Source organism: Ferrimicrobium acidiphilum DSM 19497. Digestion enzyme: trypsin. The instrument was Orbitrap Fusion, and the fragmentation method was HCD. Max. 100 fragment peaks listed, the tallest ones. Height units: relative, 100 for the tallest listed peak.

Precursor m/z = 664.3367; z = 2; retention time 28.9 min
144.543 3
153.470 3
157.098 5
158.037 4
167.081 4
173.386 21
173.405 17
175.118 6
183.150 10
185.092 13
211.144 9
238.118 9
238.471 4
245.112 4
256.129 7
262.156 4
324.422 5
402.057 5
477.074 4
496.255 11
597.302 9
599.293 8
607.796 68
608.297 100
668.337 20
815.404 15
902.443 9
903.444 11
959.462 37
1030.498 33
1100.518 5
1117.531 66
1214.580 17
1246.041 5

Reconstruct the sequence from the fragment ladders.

Neutral mass 1326.659 Da (precursor m/z 664.3367, 2+).

y series, reading in from the C-terminus, initial value water plus a proton (19.018):
y1 175.118: +156.100 = R
y2 262.156: +87.038 = S
y4 496.255: +234.099 = possibly A + Y, or F + S, or H + P
y5 597.302: +101.047 = T
y6 668.337: +71.035 = A
y7 815.404: +147.067 = F
y8 902.443: +87.039 = S
y9 959.462: +57.019 = G
y10 1030.498: +71.036 = A
y11 1117.531: +87.033 = S
y12 1214.580: +97.049 = P
Beyond the last y ion, up to the whole peptide (MH+): 113.09 = L/I

Result: LPSAGSFAT{234.099}SR, incomplete where a mass is shown. L stands for leucine or isoleucine, which have the same mass.

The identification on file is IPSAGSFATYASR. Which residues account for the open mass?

234.099 = YA (calculated 234.100)
Its calculated mass is 1326.657 Da, and the precursor gives 1326.659.

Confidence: 99%
Matched peaks: 608.297 [y12++ isotope], 607.796 [y12++], 1117.531 [y11], 959.462 [y9], 1030.498 [y10], 668.337 [y6], 1214.580 [y12], 815.404 [y7], 185.092 [PS internal], 496.255 [y4], 183.150 [a2], 211.144 [b2], 902.443 [y8], 597.302 [y5], 238.118 [PSA-H2O internal], 256.129 [PSA internal], 175.118 [y1], 157.098 [PS-CO internal], 1100.518 [y11-NH3], 262.156 [y2], 167.081 [PS-H2O internal]